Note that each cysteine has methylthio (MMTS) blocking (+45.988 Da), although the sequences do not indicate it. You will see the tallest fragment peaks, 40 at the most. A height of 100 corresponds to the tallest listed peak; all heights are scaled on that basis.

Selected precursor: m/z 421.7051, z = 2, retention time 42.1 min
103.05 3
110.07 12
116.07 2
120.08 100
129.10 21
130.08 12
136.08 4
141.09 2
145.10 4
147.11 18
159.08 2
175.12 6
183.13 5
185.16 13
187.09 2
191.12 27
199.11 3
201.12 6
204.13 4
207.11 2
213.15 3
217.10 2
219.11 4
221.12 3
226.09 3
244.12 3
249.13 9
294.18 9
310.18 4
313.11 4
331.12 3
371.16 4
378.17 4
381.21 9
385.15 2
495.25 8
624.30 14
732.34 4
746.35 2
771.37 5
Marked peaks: 147.11 y1 | 294.18 y2 | 381.21 y3 | 495.25 y4 | 624.30 y5 | 771.37 y6 | 219.11 b2 | 130.08 y1-NH3 | 191.12 a2 | 313.11 internal-ENS-H2O | 331.12 internal-ENS | 120.08 Imm-F
Top candidate: AFENSFK, probability 0.99
Modifications: none | Explained intensity: 61% | Bonds covered: 6 of 6 | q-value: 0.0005 | Neutral mass: 841.396 Da

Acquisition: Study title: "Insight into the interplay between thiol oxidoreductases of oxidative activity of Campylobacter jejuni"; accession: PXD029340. Taxonomy: Campylobacter jejuni subsp. jejuni 81116. Sample conditions: strain: 81116; genome: CP000814; material: cells; extract: periplasmic proteins (osmotic shock, TCA precipitation); medium: BHI with 5% fetal bovine serum; time: 16-18 h; setting: microaerobic, 37 °C. The sample was digested using trypsin. Tandem mass spectra were obtained on Q Exactive.